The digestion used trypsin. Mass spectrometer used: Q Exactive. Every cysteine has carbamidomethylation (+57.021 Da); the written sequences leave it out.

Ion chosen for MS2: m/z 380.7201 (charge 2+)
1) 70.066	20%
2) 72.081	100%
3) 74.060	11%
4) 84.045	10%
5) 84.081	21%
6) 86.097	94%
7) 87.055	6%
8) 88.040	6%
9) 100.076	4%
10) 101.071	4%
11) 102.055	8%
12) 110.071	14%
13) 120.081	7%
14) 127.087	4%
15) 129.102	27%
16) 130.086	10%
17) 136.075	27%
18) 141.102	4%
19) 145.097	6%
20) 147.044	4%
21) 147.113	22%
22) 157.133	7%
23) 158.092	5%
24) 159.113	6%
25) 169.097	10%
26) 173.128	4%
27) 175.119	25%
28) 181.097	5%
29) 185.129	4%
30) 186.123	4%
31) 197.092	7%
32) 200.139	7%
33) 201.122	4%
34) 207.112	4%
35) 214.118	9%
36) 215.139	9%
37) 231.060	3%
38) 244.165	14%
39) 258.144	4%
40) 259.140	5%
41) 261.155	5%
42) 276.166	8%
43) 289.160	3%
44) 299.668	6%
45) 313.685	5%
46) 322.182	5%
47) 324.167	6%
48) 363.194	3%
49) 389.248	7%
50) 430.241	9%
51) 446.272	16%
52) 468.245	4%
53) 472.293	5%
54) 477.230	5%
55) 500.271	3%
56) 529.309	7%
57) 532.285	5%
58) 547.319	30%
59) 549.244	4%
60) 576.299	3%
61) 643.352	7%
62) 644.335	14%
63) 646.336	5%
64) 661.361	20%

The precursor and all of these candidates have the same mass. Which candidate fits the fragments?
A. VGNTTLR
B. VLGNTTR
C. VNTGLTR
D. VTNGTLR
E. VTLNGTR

C
Matched fragment ions of the b and y series: 3 for A, 3 for B, 7 for C, 5 for D and 4 for E.

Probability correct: 98%
Fragment matches: 72.081 V immonium, 74.060 T immonium, 86.097 L/I immonium, 87.055 N immonium, 158.092 y1-17, 175.119 y1, 186.123 a2, 197.092 b2-17, 214.118 b2, 215.139 internal-LT, 259.140 y2-17, 276.166 y2, 322.182 y6-18^2, 389.248 y3, 446.272 y4, 468.245 b5-17, 529.309 y5-18, 547.319 y5, 643.352 y6-18, 644.335 y6-17, 661.361 y6